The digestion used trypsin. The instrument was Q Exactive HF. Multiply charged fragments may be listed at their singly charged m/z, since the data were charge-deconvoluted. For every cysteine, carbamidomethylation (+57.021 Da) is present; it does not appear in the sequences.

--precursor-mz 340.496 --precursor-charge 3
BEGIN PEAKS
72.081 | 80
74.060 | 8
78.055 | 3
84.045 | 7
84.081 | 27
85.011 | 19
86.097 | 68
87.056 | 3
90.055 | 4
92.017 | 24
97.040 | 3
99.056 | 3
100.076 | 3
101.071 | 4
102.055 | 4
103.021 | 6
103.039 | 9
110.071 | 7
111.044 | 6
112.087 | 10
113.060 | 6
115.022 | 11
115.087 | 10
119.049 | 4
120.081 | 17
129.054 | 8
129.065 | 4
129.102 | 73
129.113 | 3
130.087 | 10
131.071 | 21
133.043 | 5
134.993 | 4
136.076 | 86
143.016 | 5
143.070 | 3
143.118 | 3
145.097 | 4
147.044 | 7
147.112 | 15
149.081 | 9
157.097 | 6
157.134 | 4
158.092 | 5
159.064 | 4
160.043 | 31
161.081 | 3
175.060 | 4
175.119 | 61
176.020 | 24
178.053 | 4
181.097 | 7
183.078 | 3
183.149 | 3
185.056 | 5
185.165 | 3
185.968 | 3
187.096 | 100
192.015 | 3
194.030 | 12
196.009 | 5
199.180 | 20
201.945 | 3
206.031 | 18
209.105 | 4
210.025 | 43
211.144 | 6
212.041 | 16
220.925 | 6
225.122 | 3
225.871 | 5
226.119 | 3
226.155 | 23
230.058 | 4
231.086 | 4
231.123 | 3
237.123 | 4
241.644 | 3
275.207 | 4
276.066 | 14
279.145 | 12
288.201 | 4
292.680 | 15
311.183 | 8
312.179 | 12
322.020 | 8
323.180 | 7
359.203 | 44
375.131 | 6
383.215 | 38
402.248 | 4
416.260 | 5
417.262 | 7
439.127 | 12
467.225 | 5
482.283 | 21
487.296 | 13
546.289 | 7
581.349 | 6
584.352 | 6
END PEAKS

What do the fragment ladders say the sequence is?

Precursor m/z = 340.496, charge = 3+, neutral mass = 1018.466 Da.

y series, read from the C-terminus, starting from water plus a proton (19.018):
y1 175.119: +156.101 = R
y2 312.179: +137.060 = H
y3 383.215: +71.036 = A
y4 482.283: +99.068 = V
y5 581.349: +99.066 = V
The last y ion falls 438.12 short of MH+, which corresponds to unidentified residues

These singly charged ions give only part of the sequence: <gap 438.12>VVAHR.

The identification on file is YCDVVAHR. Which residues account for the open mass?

438.12 = YC[Carbamidomethyl]D (calculated 438.121)
Whole peptide: calculated 1018.465 Da, measured 1018.466.

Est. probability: 0.98
Fragment annotation: 136.076 immonium Y; 72.081 immonium V; 175.119 y1; 383.215 y3; 482.283 y4; 312.179 y2; 439.127 b3; 112.087 immonium R-NH3; 110.071 immonium H; 581.349 y5; 375.131 CDV internal; 133.043 immonium C(cam); 158.092 y1-NH3; 241.644 y4^2; 129.113 immonium R